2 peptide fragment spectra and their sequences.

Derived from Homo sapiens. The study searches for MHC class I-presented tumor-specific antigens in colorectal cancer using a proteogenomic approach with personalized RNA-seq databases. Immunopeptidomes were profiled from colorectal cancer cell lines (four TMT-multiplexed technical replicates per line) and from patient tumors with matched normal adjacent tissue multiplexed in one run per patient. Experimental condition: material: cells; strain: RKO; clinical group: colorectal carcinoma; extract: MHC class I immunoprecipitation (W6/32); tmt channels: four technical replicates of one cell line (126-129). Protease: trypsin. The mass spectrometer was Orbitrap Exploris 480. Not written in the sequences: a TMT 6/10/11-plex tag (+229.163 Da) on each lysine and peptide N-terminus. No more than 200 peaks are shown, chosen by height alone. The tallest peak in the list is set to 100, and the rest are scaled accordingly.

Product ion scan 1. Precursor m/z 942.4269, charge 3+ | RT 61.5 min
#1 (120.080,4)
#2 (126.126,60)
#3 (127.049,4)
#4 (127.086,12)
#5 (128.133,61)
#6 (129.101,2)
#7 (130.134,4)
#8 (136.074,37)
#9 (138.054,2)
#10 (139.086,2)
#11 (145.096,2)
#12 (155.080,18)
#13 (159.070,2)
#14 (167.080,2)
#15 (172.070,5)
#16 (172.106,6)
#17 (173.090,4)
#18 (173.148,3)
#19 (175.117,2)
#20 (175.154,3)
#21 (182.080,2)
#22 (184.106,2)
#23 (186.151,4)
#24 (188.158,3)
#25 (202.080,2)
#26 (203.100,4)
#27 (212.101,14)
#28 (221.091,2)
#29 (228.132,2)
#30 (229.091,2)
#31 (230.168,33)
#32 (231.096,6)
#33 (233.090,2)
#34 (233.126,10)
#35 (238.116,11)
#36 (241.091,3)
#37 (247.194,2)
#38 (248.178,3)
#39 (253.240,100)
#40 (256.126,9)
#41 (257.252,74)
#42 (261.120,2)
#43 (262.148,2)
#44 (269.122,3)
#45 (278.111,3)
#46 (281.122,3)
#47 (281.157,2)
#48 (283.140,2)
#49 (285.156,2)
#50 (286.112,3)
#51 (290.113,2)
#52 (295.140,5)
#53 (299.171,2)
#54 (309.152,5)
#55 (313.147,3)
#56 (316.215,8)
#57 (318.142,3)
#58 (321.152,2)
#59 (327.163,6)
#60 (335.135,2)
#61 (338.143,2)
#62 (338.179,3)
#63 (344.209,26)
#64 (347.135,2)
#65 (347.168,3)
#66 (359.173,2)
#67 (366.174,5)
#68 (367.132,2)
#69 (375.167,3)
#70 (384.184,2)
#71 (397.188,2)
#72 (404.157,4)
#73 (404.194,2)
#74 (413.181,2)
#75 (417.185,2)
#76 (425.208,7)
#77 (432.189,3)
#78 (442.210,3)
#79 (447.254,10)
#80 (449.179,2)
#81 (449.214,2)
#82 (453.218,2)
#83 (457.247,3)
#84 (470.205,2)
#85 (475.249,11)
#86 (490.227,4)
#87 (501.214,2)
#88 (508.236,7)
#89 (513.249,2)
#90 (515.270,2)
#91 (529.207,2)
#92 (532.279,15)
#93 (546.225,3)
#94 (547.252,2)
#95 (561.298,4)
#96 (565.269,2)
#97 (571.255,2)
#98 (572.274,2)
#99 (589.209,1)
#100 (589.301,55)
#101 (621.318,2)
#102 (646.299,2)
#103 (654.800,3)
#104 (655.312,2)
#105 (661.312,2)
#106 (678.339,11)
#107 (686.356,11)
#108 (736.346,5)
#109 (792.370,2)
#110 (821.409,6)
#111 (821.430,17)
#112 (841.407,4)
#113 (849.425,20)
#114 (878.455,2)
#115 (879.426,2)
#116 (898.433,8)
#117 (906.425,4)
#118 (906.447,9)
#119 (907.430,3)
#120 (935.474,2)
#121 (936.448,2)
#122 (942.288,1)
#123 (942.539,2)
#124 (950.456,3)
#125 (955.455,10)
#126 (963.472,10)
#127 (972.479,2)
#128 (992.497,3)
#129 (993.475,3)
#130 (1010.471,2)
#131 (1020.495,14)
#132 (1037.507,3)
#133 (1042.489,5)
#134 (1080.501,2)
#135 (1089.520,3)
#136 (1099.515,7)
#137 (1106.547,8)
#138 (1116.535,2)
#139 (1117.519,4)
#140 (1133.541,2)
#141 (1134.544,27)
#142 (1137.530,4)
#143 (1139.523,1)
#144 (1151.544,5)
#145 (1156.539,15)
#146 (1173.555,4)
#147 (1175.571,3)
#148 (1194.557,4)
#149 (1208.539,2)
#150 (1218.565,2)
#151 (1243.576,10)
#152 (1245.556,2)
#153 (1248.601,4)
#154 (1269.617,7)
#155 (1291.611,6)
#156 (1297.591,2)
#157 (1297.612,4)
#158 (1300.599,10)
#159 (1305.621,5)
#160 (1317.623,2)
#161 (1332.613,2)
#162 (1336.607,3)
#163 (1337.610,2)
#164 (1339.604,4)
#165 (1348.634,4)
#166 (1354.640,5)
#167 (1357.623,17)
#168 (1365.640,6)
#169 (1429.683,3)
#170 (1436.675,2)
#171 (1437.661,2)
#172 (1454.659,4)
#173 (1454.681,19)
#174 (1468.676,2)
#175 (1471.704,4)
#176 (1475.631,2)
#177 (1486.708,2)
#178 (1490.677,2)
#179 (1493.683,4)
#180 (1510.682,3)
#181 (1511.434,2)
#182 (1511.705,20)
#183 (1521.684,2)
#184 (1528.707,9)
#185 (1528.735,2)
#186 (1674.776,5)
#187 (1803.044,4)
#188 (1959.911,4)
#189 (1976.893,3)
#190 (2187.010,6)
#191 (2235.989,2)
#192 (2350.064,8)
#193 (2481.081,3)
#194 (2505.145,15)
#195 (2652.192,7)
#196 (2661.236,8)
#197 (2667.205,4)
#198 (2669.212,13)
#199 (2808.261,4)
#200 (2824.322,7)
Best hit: NMGGPYGGGNYGPGGSGGSGGYGGRSRY (99%)
Elemental formula: C116[13C]4H174N37[15N]O40S | Calculated mass: 2824.2575 Da | Precursor mass error: +0.5 ppm | Intensity explained: 45% | Bond coverage: 19 of 27 | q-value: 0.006 | Species: Homo sapiens
Ion assignments:
reporter ion: 126.126
reporter ion: 128.133
reporter ion: 130.134
imm. Y: 136.074
y(1): 182.080
a(1): 316.215
y(2): 338.179
b(1): 344.209
int(GGPY): 375.167
int(PGGSGG): 413.181
y(3): 425.208
int(NYGP): 432.189
a(2): 447.254
b(2)-H2O: 457.247
b(2): 475.249
b(3): 532.279
b(4)-NH3: 572.274
b(4): 589.301
y(5)-NH3: 621.318
y(6)-NH3: 678.339
b(5): 686.356
y(16)²⁺: 736.346
a(6): 821.430
y(7)-NH3: 841.407
b(6): 849.425
y(8)-NH3: 898.433
b(7): 906.425
b(7) M+1: 907.430
a(8): 935.474
precursor-H2O³⁺: 936.448
y(9)-NH3: 955.455
b(8): 963.472
y(9): 972.479
a(9): 992.497
b(9): 1020.495
y(10)-NH3: 1042.489
y(11)-NH3: 1099.515
y(11): 1116.535
b(10)-NH3: 1117.519
b(10): 1134.544
y(12)-NH3: 1156.539
y(12): 1173.555
y(13)-NH3: 1243.576
b(11): 1297.591
y(14)-NH3: 1300.599
y(14): 1317.623
b(12)-H2O: 1336.607
b(12)-H2O M+1: 1337.610
b(12): 1354.640
y(15)-NH3: 1357.623
y(16)-NH3: 1454.659
y(16): 1471.704
b(14)-H2O: 1490.677
y(17)-H2O: 1510.682
y(17)-NH3: 1511.705
y(17): 1528.707
y(22): 1976.893

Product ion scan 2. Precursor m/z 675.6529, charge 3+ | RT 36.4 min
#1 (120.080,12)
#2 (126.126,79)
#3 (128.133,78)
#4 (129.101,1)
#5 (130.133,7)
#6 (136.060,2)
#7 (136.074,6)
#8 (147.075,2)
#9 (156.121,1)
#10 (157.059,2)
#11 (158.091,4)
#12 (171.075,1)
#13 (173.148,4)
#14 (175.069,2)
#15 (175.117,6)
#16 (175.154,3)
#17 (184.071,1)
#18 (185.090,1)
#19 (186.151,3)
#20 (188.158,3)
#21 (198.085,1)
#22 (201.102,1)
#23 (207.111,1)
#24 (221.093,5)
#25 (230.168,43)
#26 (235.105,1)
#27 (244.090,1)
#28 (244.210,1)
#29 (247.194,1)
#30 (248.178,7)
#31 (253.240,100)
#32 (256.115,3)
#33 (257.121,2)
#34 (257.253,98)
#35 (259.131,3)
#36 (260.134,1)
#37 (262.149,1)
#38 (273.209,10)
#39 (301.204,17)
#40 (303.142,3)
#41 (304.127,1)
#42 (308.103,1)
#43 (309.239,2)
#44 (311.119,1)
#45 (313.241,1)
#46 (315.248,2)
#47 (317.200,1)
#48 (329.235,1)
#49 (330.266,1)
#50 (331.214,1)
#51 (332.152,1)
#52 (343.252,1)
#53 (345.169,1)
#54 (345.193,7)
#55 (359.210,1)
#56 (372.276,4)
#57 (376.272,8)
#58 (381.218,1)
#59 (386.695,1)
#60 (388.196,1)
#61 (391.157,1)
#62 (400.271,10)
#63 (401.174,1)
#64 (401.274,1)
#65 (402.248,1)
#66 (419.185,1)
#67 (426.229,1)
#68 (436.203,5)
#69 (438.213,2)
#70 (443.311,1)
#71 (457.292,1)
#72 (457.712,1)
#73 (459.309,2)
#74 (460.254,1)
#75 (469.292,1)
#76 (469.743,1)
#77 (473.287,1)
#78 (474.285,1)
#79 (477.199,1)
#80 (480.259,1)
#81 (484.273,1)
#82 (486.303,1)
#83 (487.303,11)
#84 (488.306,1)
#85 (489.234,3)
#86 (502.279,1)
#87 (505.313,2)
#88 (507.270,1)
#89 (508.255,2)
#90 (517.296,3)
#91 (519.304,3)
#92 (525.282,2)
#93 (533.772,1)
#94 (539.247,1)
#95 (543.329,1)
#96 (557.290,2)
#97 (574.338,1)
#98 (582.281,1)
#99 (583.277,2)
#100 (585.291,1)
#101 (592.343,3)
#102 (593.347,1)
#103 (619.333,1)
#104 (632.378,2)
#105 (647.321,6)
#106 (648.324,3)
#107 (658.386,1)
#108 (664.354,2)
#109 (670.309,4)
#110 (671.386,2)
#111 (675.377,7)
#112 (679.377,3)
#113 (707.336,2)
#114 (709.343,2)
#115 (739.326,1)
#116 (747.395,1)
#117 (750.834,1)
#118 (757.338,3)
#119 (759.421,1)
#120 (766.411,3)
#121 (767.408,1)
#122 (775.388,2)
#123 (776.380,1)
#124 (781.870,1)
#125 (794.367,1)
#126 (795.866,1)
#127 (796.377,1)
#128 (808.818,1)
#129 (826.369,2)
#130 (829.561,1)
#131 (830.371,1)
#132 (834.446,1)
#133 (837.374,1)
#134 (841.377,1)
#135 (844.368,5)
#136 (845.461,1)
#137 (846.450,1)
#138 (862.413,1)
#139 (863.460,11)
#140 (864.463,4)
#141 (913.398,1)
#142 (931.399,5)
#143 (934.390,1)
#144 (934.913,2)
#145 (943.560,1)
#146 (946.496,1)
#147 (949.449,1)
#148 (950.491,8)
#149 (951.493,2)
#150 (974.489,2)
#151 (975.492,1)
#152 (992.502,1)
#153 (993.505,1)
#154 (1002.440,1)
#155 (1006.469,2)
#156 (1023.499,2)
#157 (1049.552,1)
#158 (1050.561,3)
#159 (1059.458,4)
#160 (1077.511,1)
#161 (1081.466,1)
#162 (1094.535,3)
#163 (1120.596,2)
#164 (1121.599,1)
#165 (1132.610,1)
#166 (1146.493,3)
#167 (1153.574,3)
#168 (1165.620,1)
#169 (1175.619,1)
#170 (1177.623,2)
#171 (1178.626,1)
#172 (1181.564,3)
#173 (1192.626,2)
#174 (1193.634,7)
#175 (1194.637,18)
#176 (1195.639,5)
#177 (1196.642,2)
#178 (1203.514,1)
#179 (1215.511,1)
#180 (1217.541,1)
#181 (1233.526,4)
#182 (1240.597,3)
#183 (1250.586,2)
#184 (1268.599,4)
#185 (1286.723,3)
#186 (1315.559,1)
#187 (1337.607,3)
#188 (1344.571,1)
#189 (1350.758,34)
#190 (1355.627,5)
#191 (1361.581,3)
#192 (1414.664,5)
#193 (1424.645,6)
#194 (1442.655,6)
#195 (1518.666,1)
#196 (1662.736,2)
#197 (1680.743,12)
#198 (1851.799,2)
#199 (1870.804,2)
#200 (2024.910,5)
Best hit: DYRQSSGASSSSFSSSR (99%)
Elemental formula: C79[13C]4H130N25[15N]O33 | Calculated mass: 2023.9398 Da | Precursor mass error: -1.5 ppm | Intensity explained: 40% | Bond coverage: 14 of 16 | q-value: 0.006 | Species: Homo sapiens
Ion assignments:
imm. F: 120.080
reporter ion: 126.126
reporter ion: 128.133
reporter ion: 130.133
imm. Y: 136.074
y(1)-NH3: 158.091
y(1): 175.117
whole tag: 230.168
y(2): 262.149
a(1): 317.200
y(3)-NH3: 332.152
b(1): 345.193
b(4)-NH3²⁺: 388.196
y(4)-NH3: 419.185
a(2): 480.259
b(2): 508.255
b(9)-H2O²⁺: 582.281
y(5): 583.277
b(3)-NH3: 647.321
b(3)-NH3 M+1: 648.324
b(3): 664.354
y(6): 670.309
y(7)-H2O: 739.326
y(15)-NH3²⁺: 750.834
y(7): 757.338
b(4)-NH3: 775.388
y(8)-H2O: 826.369
b(14)-NH3²⁺: 830.371
y(8): 844.368
b(5)-NH3: 862.413
y(9)-H2O: 913.398
y(9): 931.399
b(6)-NH3: 949.449
y(10): 1002.440
b(7)-NH3: 1006.469
b(7): 1023.499
y(11): 1059.458
b(8)-NH3: 1077.511
b(8): 1094.535
y(12): 1146.493
a(9): 1153.574
b(9): 1181.564
y(13)-H2O: 1215.511
y(13): 1233.526
a(10): 1240.597
b(10)-H2O: 1250.586
b(10): 1268.599
b(11)-H2O: 1337.607
b(11): 1355.627
y(14): 1361.581
a(12): 1414.664
b(12)-H2O: 1424.645
b(12): 1442.655
y(16)-H2O: 1662.736
y(16): 1680.743